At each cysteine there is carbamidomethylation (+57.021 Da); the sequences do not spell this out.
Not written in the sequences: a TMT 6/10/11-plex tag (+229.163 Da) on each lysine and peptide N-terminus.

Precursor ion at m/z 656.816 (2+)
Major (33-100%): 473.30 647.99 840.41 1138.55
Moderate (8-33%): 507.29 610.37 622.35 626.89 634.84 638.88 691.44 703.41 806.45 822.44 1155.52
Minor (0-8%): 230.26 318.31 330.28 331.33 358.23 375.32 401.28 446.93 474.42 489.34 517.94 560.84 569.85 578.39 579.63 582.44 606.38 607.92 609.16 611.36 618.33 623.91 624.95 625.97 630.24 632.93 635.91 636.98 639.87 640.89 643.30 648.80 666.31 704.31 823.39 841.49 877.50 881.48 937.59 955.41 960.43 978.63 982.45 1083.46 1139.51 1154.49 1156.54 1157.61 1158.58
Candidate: QDHPGQMDR (prob. 99%)
Modified residues: only the fixed ones; Calculated monoisotopic mass: 1311.6193 Da; Intensity explained: 59%; Bonds covered: 5 of 8; From protein: E3 ubiquitin-protein ligase RNF213 (RNF213, Q63HN8); Protein positions: 4318-4326; Neutral mass: 1311.617 Da
What each peak is:
330.28: a1
358.23: b1
473.30: b2
474.42: b2 13C
582.44: a3
606.38: y5
610.37: b3
611.36: b3 13C
647.99: precursor-H2O++
703.41: y6
704.31: y6 13C
822.44: y7-H2O
840.41: y7
841.49: y7 13C
955.41: y8
1138.55: b8
1139.51: b8 13C

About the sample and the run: The sample analysed here came from Homo sapiens. The protein sample was treated with trypsin for digestion. Setup: Orbitrap Fusion Lumos, CID. Expect fragment mass errors of up to 0.5 m/z.